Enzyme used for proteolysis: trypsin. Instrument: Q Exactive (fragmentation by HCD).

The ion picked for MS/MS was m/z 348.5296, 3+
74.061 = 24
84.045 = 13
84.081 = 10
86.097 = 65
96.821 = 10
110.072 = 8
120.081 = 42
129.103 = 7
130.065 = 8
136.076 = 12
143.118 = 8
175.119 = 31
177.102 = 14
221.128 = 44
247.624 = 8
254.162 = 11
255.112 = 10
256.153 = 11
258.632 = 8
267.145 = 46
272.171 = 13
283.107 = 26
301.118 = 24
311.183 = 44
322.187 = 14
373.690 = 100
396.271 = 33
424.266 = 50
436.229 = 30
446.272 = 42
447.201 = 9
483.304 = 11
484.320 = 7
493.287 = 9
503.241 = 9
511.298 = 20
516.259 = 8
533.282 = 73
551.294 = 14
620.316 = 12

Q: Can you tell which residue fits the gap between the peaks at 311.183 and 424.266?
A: Observed 113.083, residue mass 113.084, matched to leucine or isoleucine (L/I).

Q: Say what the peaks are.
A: y1 +R at 175.119, y2 +F at 322.187, y3 +N at 436.229, y4 +P at 533.282, y4²⁺ at 267.145, y5 +S at 620.316, b2 +RP at 254.162, b3 +G at 311.183, b4 +I at 424.266, b5 +S at 511.298, b5²⁺ at 256.153, y4-NH3 at 516.259, y4-NH3²⁺ at 258.632, b5-H2O at 493.287, a4 at 396.271, a5 at 483.304, immonium L/I at 86.097, immonium F at 120.081

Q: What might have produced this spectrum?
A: RPGISPNFR
Posterior probability: 99%
Other candidates: none

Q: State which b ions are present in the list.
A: b2, b3, b4 and b5.

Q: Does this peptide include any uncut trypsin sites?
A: Zero.